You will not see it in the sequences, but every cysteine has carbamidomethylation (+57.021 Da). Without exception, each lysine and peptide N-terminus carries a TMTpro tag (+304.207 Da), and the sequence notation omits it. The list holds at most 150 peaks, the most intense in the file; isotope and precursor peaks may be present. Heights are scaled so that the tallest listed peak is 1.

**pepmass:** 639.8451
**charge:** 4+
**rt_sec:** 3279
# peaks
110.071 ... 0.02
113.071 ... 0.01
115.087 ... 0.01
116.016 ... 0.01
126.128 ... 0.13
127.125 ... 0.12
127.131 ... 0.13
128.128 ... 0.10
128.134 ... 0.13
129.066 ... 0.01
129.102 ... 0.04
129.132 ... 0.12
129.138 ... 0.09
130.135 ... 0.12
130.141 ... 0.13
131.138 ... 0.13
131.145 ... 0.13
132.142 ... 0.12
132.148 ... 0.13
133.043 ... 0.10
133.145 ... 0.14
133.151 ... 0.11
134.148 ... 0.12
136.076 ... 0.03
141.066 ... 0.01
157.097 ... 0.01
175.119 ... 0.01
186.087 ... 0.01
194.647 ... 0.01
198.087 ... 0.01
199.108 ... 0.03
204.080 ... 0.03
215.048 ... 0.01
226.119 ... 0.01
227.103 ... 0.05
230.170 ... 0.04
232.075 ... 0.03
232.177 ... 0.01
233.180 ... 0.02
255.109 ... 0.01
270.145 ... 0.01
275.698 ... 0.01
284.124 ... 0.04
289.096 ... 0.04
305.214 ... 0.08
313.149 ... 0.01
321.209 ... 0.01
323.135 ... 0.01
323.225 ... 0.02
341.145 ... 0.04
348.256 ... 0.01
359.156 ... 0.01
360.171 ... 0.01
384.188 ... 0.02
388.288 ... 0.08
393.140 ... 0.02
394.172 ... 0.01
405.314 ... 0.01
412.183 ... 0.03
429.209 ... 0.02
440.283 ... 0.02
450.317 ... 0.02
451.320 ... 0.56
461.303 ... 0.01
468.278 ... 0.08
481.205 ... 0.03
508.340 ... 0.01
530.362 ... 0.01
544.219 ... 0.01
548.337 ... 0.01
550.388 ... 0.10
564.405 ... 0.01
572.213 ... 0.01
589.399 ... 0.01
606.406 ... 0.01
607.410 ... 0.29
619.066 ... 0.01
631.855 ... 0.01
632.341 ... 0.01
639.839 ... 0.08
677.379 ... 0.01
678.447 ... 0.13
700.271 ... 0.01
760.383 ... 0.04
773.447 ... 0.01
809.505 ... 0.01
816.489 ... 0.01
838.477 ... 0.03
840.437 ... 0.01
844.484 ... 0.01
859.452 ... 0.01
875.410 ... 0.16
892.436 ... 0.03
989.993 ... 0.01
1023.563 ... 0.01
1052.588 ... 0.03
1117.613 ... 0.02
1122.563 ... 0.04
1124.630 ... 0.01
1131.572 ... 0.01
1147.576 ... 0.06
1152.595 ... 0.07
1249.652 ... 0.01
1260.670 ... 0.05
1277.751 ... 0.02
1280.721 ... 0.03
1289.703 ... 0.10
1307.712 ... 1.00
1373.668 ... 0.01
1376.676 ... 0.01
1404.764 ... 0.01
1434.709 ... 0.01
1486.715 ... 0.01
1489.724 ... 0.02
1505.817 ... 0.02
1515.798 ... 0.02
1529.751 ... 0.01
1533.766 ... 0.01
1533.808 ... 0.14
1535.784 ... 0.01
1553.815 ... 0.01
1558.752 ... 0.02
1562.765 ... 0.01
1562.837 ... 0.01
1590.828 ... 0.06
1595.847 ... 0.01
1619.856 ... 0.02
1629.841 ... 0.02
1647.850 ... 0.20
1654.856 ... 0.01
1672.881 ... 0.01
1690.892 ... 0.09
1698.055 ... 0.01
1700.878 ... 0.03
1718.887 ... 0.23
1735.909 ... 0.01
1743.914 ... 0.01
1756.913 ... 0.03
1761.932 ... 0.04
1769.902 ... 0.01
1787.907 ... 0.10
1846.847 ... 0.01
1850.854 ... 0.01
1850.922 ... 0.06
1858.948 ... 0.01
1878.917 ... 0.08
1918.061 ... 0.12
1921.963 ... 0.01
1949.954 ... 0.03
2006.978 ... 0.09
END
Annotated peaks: 451.320 is y1 | 550.388 is y2 | 275.698 is y2 2+ | 607.410 is y3 | 678.447 is y4 | 838.477 is y5 | 1023.563 is y8 | 1152.595 is y9 | 1249.652 is y10 | 468.278 is b1 | 760.383 is b3 | 875.410 is b4 | 1307.712 is b5 | 1404.764 is b6 | 1533.808 is b7 | 1590.828 is b8 | 1647.850 is b9 | 1718.887 is b10 | 1878.917 is b11 | 1949.954 is b12 | 2006.978 is b13 | 589.399 is y3-H2O | 1289.703 is b5-H2O | 1515.798 is b7-H2O | 1629.841 is b9-H2O | 1700.878 is b10-H2O | 440.283 is a1 | 1505.817 is a7 | 1562.837 is a8 | 1619.856 is a9 | 1690.892 is a10 | 1850.922 is a11 | 1921.963 is a12 | 129.066 is internal GA | 129.102 is internal GV-CO | 157.097 is internal GV | 186.087 is internal GGA | 199.108 is internal PE-CO | 204.080 is internal AC-CO | 227.103 is internal PE | 232.075 is internal AC | 284.124 is internal PEG | 289.096 is internal GAC | 341.145 is internal PEGG | 412.183 is internal PEGGA | 530.362 is internal KP | 548.337 is internal DK | 572.213 is internal PEGGAC | 677.379 is internal EDK | 840.437 is internal YEDK | 133.043 is imm C(cam) | 136.076 is imm Y | 305.214 is tag ion | 126.128 is tag reporter | 127.125 is tag reporter | 127.131 is tag reporter | 128.128 is tag reporter | 128.134 is tag reporter | 129.132 is tag reporter | 129.138 is tag reporter | 130.135 is tag reporter | 130.141 is tag reporter | 131.138 is tag reporter | 131.145 is tag reporter | 132.142 is tag reporter | 132.148 is tag reporter | 133.145 is tag reporter | 133.151 is tag reporter | 134.148 is tag reporter
Sequence: YYEDKPEGGACAGVK, 0.99
Calculated monoisotopic mass: 2555.3512 Da; Precursor mass error: +0.1 ppm; Backbone bonds with an ion: 13 of 14; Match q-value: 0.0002; Residues whose order the peaks leave open: Y2-E3

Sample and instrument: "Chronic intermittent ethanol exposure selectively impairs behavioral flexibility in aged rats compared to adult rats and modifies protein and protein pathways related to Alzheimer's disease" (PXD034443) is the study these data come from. The sample was prepared from Rattus norvegicus. Digestion enzyme: trypsin. MS instrument: Q Exactive HF.